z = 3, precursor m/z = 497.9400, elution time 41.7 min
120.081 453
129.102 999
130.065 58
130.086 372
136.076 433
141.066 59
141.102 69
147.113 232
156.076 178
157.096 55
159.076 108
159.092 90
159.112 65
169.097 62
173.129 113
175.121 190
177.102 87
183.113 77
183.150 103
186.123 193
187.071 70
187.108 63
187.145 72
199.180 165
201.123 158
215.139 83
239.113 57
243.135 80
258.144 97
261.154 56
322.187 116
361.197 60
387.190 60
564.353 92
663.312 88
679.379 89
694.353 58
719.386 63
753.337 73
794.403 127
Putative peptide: ILEVGKVNAYEEK 0.60
Neutral mass: 1490.798 Da
Peak labels:
- y1-H2O, 129.102
- y1-NH3, 130.086
- imm. Y, 136.076
- y1, 147.113
- a2, 199.180
- y2-H2O, 258.144
- y3-H2O, 387.190
- y6, 753.337

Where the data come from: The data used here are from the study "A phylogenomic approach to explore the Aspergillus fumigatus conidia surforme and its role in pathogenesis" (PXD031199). Trypsin shaving of the conidial surface of four Aspergillus species (A. fumigatus, A. fischeri, A. oerlinghausenensis, A. lentulus) in resting and swollen (4 h germinated) conidia. The aim is to find surface proteins unique to A. fumigatus. Three biological replicates per species. Sample conditions: material: conidial surface peptides (trypsin shaving); medium: potato dextrose agar. Peptides were generated by digestion with trypsin. The instrument was Q Exactive HF.